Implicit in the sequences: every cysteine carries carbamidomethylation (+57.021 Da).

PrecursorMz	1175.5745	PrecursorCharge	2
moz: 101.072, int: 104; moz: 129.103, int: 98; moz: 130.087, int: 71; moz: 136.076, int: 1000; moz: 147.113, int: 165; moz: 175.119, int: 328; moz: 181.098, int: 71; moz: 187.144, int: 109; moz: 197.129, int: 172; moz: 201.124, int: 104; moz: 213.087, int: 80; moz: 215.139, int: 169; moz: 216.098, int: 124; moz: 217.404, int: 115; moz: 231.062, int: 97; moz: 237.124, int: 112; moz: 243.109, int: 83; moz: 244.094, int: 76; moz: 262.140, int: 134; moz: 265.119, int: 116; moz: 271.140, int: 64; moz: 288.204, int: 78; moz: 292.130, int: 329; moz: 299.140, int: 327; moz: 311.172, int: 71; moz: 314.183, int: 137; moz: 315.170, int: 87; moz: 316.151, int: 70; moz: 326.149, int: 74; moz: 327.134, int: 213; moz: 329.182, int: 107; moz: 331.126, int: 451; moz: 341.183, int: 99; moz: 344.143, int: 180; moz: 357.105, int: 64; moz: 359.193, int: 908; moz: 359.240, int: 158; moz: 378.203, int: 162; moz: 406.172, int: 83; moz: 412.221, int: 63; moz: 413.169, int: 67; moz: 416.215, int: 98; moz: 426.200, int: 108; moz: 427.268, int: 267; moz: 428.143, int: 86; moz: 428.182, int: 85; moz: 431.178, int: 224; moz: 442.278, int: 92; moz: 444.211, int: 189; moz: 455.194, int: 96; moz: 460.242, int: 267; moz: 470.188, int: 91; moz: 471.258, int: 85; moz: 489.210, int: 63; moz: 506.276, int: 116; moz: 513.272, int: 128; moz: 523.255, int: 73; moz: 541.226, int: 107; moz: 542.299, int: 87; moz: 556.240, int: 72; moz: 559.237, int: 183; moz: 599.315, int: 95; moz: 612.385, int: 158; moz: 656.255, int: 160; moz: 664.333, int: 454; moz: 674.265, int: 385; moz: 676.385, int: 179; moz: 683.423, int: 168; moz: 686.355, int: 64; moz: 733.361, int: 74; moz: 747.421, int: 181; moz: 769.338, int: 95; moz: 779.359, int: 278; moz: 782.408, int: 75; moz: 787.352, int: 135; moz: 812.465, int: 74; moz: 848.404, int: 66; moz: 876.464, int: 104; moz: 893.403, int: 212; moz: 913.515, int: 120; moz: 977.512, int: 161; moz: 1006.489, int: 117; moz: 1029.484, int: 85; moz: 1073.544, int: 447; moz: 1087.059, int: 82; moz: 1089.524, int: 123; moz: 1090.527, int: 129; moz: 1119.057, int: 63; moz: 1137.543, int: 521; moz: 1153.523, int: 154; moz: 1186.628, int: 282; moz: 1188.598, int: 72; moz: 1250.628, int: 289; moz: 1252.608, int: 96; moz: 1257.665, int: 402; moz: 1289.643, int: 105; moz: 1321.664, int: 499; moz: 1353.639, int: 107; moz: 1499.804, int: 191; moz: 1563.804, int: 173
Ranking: {"DDLSGADIK[+114.0429]AICTEAGLM[+15.9949]ALR": 0.99}
Mods: a diglycine remnant of ubiquitin on K9 and oxidation on M18
Molecular formula: C96H164N28O36S2
Precursor mass error: +1.7 ppm
Bonds covered: 17 of 20
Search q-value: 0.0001
Organism: Homo sapiens
Measured neutral mass: 2349.134 Da
Order not fixed by the main ion series: G5-A6, G16-L17
Identified fragments: y1 at 175.119 | y2 at 288.204 | y3 at 359.240 | y4 at 506.276 | y6 at 676.385 | y7 at 747.421 | y8 at 876.464 | y9 at 977.512 | y10 at 1137.543 | y11 at 1250.628 | y12 at 1321.664 | y13 at 1563.804 | y13²⁺ at 782.408 | b2 at 231.062 | b3 at 344.143 | b4 at 431.178 | b6 at 559.237 | b7 at 674.265 | b8 at 787.352 | b9 at 1029.484 | y4-CH4SO at 442.278 | y6-CH4SO at 612.385 | y7-CH4SO at 683.423 | y8-CH4SO at 812.465 | y9-CH4SO at 913.515 | y10-CH4SO at 1073.544 | y11-CH4SO at 1186.628 | y12-CH4SO at 1257.665 | y13-CH4SO at 1499.804 | b4-H2O at 413.169 | b5-H2O at 470.188 | b6-H2O at 541.226 | b7-H2O at 656.255 | b8-H2O at 769.338 | a3 at 316.151 | internal SGA at 216.098 | internal GAD at 244.094 | internal LSGA at 329.182 | internal SGAD at 331.126 | internal IK[+114.0429]A at 427.268 | internal DIK[+114.0429] at 471.258 | internal ADIK[+114.0429] at 542.299

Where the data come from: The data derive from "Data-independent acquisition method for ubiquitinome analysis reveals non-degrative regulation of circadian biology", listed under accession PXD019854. The material is from Homo sapiens. Recorded for this sample: strain: U2OS; material: cells; treatment: MG132 (proteasome inhibitor); dose: 10 µM; time: 4 h; medium: DMEM with 10% fetal bovine serum; extract: diGly (K-ε-GG) antibody enrichment; fraction: pool P2. Proteins were digested with trypsin. Instrument used: Q Exactive. Fragmentation used: HCD.